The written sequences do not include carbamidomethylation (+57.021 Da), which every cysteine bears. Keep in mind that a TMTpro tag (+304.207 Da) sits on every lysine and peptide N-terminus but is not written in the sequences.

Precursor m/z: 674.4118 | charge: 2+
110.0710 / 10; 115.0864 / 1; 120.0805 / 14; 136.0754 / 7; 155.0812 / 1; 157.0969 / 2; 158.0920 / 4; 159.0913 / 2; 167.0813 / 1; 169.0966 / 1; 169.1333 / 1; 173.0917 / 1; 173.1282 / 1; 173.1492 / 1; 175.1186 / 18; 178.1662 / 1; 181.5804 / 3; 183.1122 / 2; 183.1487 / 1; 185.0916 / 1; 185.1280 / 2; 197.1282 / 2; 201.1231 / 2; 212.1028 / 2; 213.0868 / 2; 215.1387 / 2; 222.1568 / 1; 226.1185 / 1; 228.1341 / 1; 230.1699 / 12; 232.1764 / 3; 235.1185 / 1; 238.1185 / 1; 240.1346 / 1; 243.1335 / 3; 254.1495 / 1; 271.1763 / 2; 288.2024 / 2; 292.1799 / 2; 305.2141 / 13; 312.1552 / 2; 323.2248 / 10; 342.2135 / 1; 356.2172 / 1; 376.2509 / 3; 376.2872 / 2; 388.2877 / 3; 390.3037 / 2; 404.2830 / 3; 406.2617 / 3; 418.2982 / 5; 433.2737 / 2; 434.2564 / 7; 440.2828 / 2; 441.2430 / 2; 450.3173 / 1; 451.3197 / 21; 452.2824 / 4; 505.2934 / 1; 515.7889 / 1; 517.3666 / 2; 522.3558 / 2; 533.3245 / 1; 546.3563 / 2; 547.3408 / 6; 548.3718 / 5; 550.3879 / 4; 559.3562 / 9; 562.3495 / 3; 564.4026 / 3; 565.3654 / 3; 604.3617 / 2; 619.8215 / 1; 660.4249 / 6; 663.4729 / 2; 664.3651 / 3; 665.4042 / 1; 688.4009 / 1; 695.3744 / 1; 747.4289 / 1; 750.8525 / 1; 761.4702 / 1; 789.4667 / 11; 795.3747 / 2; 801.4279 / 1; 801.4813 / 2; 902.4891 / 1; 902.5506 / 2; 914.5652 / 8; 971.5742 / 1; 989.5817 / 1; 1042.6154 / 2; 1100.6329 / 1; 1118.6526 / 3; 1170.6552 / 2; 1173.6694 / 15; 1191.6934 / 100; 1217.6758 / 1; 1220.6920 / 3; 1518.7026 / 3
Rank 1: EILELSALR
Chance of being right: 99%
Lower-ranked matches: none
Molecular formula: C54[13C]7H107N13[15N]2O18
Monoisotopic mass: 1346.8094 Da
Precursor error: -0.3 ppm
Explained intensity: 24%
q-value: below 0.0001
From protein: TBC1 domain family member 2B (Tbc1d2b, Q3U0J8)
Protein positions: 508-516
Protein's organism: Mus musculus
Order not fixed by the main ion series: none
Peaks accounted for: y1 (175.1186) | y2 (288.2024) | y5 (559.3562) | y6 (688.4009) | y7 (801.4813) | y8 (914.5652) | b1 (434.2564) | b2 (547.3408) | b3 (660.4249) | b4 (789.4667) | b5 (902.5506) | b6 (989.5817) | y1-NH3 (158.0920) | y2-NH3 (271.1763) | y3-NH3 (342.2135) | b6-H2O (971.5742) | b7-H2O (1042.6154) | a1 (406.2617) | a4 (761.4702) | p-H2O²⁺ (665.4042) | internal ILE (356.2172) | intact tag (305.2141)

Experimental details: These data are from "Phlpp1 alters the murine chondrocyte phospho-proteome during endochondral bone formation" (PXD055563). Sample: Mus musculus. Sample conditions: material: chondrocytes; extract: total protein (unenriched); fraction: 05. The peptides come from proteins digested with trypsin. Analysis was carried out on Orbitrap Fusion Lumos.